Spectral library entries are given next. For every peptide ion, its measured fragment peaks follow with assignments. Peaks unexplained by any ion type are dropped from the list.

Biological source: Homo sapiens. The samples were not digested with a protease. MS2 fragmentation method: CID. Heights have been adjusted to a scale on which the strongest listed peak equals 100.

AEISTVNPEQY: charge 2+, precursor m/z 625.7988
314.171 3 b3
536.236 63 y4
583.310 23 b6-H2O
601.320 64 b6
650.279 100 y5
697.353 12 b7-H2O
698.337 5 b7-NH3
715.363 37 b7
850.393 4 y7
937.428 13 y8
941.456 4 b9
1069.518 9 b10
Conf.: very high, 99%